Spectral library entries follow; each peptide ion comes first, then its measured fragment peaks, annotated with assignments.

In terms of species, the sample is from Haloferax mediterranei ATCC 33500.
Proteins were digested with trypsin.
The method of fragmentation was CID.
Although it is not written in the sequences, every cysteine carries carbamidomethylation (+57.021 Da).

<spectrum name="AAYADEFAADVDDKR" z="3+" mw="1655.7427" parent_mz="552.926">
<MZ>115.086 136.075 143.081 175.117 186.120 207.110 235.109 245.080 263.669 264.152 266.600 303.215 318.142 350.133 352.150 380.206 422.773 466.182 481.073 493.844 498.491 505.560 515.444 523.566 529.567 534.761 561.200 574.277 583.781 621.250 640.797 641.292 675.252 676.295 676.811 757.848 759.360 789.376 818.403 889.440</MZ>
<intensity>0.968 0.836 1.000 0.188 0.156 0.561 0.204 0.210 0.251 0.141 0.201 0.156 0.168 0.166 0.141 0.140 0.142 0.235 0.249 0.175 0.238 0.321 0.172 0.167 0.199 0.154 0.190 0.190 0.143 0.151 0.227 0.415 0.140 0.406 0.390 0.565 0.160 0.160 0.184 0.266</intensity>
<annotation>"a2" "imm. Y" "b2" "y1" "" "" "internal AY" "" "" "" "" "y2" "" "internal YAD" "" "" "" "" "" "" "" "" "" "" "" "" "" "y10-18^2" "" "b6" "y11^2" "" "" "" "" "y13^2" "" "" "y7" "y8"</annotation>
</spectrum>
Confidence in the match: confident, 99%